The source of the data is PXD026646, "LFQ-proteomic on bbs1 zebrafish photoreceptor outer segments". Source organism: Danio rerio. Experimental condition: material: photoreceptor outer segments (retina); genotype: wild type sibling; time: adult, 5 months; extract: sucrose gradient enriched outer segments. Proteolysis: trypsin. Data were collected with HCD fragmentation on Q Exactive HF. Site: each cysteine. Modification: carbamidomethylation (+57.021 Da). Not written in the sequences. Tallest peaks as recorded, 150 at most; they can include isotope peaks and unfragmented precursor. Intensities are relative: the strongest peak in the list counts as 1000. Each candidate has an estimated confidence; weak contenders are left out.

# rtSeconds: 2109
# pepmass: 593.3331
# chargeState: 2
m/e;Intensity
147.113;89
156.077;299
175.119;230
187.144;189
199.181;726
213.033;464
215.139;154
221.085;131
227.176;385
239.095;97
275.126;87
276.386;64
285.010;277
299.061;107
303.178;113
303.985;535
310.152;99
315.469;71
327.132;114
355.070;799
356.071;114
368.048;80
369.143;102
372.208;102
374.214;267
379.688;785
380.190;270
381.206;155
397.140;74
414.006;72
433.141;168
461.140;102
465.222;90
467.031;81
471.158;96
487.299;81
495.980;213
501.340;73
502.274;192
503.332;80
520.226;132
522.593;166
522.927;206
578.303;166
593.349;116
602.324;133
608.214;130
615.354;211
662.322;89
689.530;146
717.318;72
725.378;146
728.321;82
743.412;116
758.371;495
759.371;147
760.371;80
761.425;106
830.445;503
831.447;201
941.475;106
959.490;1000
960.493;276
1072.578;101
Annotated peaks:
175.119,y1
303.178,y2
374.214,y3
502.274,y4
615.354,y5
743.412,y6
372.208,y6++
830.445,y7
959.490,y8
1072.578,y9
227.176,b2
941.475,y8-H2O
199.181,a2
831.447,y7 iso1
960.493,y8 iso1
Likeliest peptide: LLESQLQAQR
Assignment confidence: 0.99
Modified residues: none
Chemical formula: C50H88N16O17
Calculated monoisotopic mass: 1184.6513 Da
Mass error: +0.3 ppm
Matched intensity: 34%
Taxon: Danio rerio
Neutral mass: 1184.652 Da